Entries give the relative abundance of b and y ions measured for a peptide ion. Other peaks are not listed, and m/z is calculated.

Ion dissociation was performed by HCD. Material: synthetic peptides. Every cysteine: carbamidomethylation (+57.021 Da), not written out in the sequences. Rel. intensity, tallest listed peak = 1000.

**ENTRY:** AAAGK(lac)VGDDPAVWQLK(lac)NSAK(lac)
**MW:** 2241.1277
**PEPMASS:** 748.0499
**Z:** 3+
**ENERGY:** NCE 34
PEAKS
110.071 | 210 y(1)(2+)
143.081 | 65 b(2)
214.119 | 1000 b(3)
271.140 | 398 b(4)
471.256 | 770 b(5)
570.325 | 153 b(6)
742.373 | 758 b(8)
836.912 | 369 y(14)(2+)
886.447 | 368 y(15)(2+)
1015.015 | 613 y(17)(2+)
1118.584 | 438 y(8)

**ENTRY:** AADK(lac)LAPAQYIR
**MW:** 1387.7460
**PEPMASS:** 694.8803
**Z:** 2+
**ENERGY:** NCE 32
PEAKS
143.081 | 106 b(2)
175.119 | 195 y(1)
258.108 | 50 b(3)
288.203 | 39 y(2)
370.203 | 2 b(7)(2+)
374.211 | 9 y(6)(2+)
409.730 | 10 y(7)(2+)
451.266 | 32 y(3)
458.225 | 268 b(4)
466.272 | 8 y(8)(2+)
566.330 | 1 y(9)(2+)
571.309 | 155 b(5)
579.325 | 20 y(4)
642.346 | 78 b(6)
650.362 | 31 y(5)
747.415 | 1000 y(6)
818.452 | 832 y(7)
931.536 | 375 y(8)
938.494 | 16 b(9)
1131.652 | 37 y(9)
1246.679 | 18 y(10)

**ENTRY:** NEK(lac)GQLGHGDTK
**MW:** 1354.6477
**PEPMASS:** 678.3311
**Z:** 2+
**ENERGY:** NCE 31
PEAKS
147.113 | 401 y(1)
244.093 | 203 b(2)
248.160 | 1000 y(2)
363.187 | 38 y(3)
420.209 | 202 y(4)
444.209 | 417 b(3)
456.730 | 100 y(9)(2+)
501.230 | 103 b(4)
556.788 | 244 y(10)(2+)
557.268 | 400 y(5)
727.373 | 317 y(7)
742.373 | 91 b(6)
799.394 | 20 b(7)
855.432 | 33 y(8)
912.453 | 827 y(9)
936.453 | 64 b(8)
1108.502 | 61 b(10)
1112.569 | 256 y(10)
1209.549 | 19 b(11)

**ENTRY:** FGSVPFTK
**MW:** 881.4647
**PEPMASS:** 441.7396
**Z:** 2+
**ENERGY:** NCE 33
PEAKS
147.113 | 159 y(1)
205.097 | 218 b(2)
246.644 | 24 y(4)(2+)
248.160 | 345 y(2)
292.129 | 124 b(3)
395.229 | 72 y(3)
492.282 | 1000 y(4)
591.350 | 64 y(5)
678.382 | 84 y(6)
735.404 | 273 y(7)

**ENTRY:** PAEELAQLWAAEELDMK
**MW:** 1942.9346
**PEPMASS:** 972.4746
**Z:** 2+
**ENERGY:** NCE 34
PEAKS
147.113 | 153 y(1)
169.097 | 674 b(2)
278.153 | 411 y(2)
298.140 | 806 b(3)
393.180 | 193 y(3)
427.182 | 1000 b(4)
506.264 | 218 y(4)
540.266 | 322 b(5)
611.304 | 230 b(6)
635.307 | 186 y(5)
739.362 | 267 b(7)
764.349 | 190 y(6)
835.387 | 362 y(7)
852.446 | 89 b(8)
906.424 | 410 y(8)
1092.503 | 553 y(9)
1109.563 | 57 b(10)
1205.587 | 371 y(10)
1333.646 | 186 y(11)
1404.683 | 348 y(12)
1517.767 | 79 y(13)
1646.809 | 49 y(14)

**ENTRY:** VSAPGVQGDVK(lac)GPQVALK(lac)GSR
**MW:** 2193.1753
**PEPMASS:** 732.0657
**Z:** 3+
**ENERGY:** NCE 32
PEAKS
175.119 | 1000 y(1)
187.108 | 64 b(2)
262.151 | 103 y(2)
316.690 | 64 y(5)(2+)
319.172 | 209 y(3)
352.208 | 56 y(6)(2+)
355.198 | 75 b(4)
412.219 | 40 b(5)
519.289 | 122 y(4)
542.809 | 37 y(10)(2+)
632.373 | 192 y(5)
632.830 | 22 b(13)(2+)
639.346 | 16 b(7)
642.867 | 45 y(11)(2+)
703.410 | 471 y(6)
802.478 | 451 y(7)
811.394 | 965 b(9)
910.463 | 101 b(10)
930.537 | 80 y(8)
938.512 | 32 b(18)(2+)
969.026 | 57 y(18)(2+)
1027.589 | 231 y(9)
1084.611 | 355 y(10)
1167.600 | 22 b(12)
1284.727 | 110 y(11)
1383.795 | 32 y(12)

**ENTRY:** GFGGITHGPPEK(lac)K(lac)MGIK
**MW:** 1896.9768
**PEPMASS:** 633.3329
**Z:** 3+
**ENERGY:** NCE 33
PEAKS
147.113 | 170 y(1)
205.097 | 305 b(2)
260.197 | 45 y(2)
262.119 | 62 b(3)
317.218 | 126 y(3)
319.140 | 29 b(4)
424.749 | 10 y(6)(2+)
448.259 | 142 y(4)
461.233 | 8 b(10)(2+)
537.797 | 41 y(8)(2+)
586.323 | 144 y(9)(2+)
614.834 | 67 y(10)(2+)
648.375 | 139 y(5)
670.331 | 17 b(7)
683.363 | 345 y(11)(2+)
727.352 | 29 b(8)
733.887 | 171 y(12)(2+)
790.429 | 34 y(13)(2+)
818.940 | 152 y(14)(2+)
824.405 | 13 b(9)
847.451 | 1000 y(15)(2+)
977.534 | 61 y(7)
1074.586 | 228 y(8)
1171.639 | 630 y(9)
1228.661 | 724 y(10)
1365.719 | 98 y(11)
1466.767 | 20 y(12)

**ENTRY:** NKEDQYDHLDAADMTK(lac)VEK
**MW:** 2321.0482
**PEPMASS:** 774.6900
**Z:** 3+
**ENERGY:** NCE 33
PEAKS
147.113 | 818 y(1)
243.145 | 387 b(2)
276.155 | 552 y(2)
372.188 | 372 b(3)
375.224 | 513 y(3)
515.715 | 251 b(8)(2+)
575.340 | 268 y(4)
629.770 | 283 b(10)(2+)
676.388 | 248 y(5)
715.353 | 244 y(12)(2+)
758.321 | 229 b(13)(2+)
807.428 | 335 y(6)
893.364 | 245 b(7)
922.455 | 559 y(7)
975.941 | 292 y(16)(2+)
993.492 | 426 y(8)
1030.422 | 166 b(8)
1040.462 | 468 y(17)(2+)
1064.529 | 519 y(9)
1179.556 | 1000 y(10)
1292.640 | 369 y(11)

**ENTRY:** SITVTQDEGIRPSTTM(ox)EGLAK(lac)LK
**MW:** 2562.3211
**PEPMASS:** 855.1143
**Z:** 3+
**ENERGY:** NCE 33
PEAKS
147.113 | 454 y(1)
201.123 | 1000 b(2)
260.197 | 285 y(2)
302.171 | 808 b(3)
401.239 | 390 b(4)
460.313 | 299 y(3)
502.287 | 333 b(5)
531.350 | 131 y(4)
701.456 | 142 y(6)
760.411 | 138 y(13)(2+)
845.464 | 150 y(15)(2+)
909.985 | 264 y(16)(2+)
967.499 | 326 y(17)(2+)
1031.528 | 270 y(18)(2+)
1052.515 | 125 b(20)(2+)
1082.052 | 592 y(19)(2+)
1131.586 | 110 y(20)(2+)
1182.110 | 166 y(21)(2+)

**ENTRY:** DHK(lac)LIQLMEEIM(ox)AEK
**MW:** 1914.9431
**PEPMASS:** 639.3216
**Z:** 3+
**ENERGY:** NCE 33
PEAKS
147.113 | 189 y(1)
253.093 | 195 b(2)
276.155 | 50 y(2)
340.192 | 68 b(5)(2+)
347.193 | 221 y(3)
404.222 | 130 b(6)(2+)
453.209 | 695 b(3)
460.764 | 105 b(7)(2+)
494.228 | 271 y(4)
498.722 | 47 y(8)(2+)
566.293 | 1000 b(4)
607.312 | 179 y(5)
679.377 | 574 b(5)
736.355 | 286 y(6)
807.436 | 638 b(6)
865.397 | 621 y(7)
920.520 | 354 b(7)
996.438 | 388 y(8)
1109.522 | 161 y(9)

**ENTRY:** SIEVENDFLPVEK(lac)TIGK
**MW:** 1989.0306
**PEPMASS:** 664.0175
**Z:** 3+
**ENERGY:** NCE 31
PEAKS
147.113 | 218 y(1)
159.113 | 17 y(3)(2+)
201.123 | 335 b(2)
204.134 | 310 y(2)
317.218 | 30 y(3)
330.166 | 237 b(3)
418.266 | 142 y(4)
429.234 | 26 b(4)
472.277 | 877 y(8)(2+)
528.819 | 27 y(9)(2+)
558.277 | 99 b(5)
618.382 | 160 y(5)
672.320 | 65 b(6)
747.425 | 190 y(6)
787.347 | 224 b(7)
846.493 | 208 y(7)
943.546 | 1000 y(8)
1047.499 | 72 b(9)
1056.630 | 55 y(9)
1432.768 | 8 y(12)

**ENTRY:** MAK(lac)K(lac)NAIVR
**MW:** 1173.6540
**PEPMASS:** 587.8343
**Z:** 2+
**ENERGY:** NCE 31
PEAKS
175.119 | 568 y(1)
203.085 | 251 b(2)
274.187 | 279 y(2)
302.162 | 4 b(4)(2+)
386.737 | 12 y(6)(2+)
387.271 | 163 y(3)
394.702 | 4 b(6)(2+)
403.201 | 497 b(3)
458.309 | 132 y(4)
486.795 | 468 y(7)(2+)
522.314 | 150 y(8)(2+)
572.352 | 749 y(5)
603.317 | 56 b(4)
717.360 | 11 b(5)
772.468 | 1000 y(6)
788.397 | 39 b(6)
901.481 | 11 b(7)
972.584 | 630 y(7)
1043.621 | 259 y(8)

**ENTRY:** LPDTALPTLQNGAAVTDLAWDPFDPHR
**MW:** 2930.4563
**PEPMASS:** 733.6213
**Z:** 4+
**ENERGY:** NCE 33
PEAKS
175.119 | 194 y(1)
211.144 | 52 b(2)
326.171 | 31 b(3)
384.693 | 176 y(6)(2+)
409.231 | 1000 y(3)
427.219 | 34 b(4)
442.206 | 39 y(7)(2+)
498.256 | 340 b(5)
524.258 | 93 y(4)
611.340 | 522 b(6)
671.326 | 73 y(5)
768.379 | 1000 y(6)
809.440 | 185 b(8)
883.406 | 327 y(7)
922.524 | 93 b(9)
1050.583 | 47 b(10)
1069.485 | 360 y(8)
1140.522 | 261 y(9)
1253.606 | 56 y(10)
1368.633 | 54 y(11)
1469.681 | 110 y(12)